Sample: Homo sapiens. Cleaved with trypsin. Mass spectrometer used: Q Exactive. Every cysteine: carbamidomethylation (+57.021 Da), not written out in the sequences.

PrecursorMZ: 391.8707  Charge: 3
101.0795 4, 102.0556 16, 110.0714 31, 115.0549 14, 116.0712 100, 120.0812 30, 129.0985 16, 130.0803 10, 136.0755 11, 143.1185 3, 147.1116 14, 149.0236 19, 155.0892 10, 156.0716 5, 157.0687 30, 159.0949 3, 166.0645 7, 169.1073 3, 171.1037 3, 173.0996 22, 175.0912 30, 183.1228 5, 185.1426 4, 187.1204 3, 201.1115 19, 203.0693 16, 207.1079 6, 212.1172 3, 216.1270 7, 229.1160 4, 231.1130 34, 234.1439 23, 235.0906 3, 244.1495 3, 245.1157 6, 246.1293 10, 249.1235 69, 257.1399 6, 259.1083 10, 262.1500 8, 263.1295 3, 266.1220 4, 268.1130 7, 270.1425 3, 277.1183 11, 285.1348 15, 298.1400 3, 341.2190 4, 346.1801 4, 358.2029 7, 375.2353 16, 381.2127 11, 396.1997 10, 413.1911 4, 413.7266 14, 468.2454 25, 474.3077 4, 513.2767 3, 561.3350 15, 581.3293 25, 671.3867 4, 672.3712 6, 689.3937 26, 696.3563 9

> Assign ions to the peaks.
imm. H (110.0714); imm. F (120.0812); y6 (689.3937); imm. E (102.0556); y3 (375.2353); y5 (561.3350); y7²⁺ (413.7266); y2 (262.1500); y3-NH3 (358.2029); y6-NH3 (672.3712); y4 (474.3077); y6-H2O (671.3867); b5-H2O²⁺ (298.1400)

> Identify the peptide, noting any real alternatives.
AEFHQSVISR
Estimated probability: 0.99
Other possibilities: none

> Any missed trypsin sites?
None present.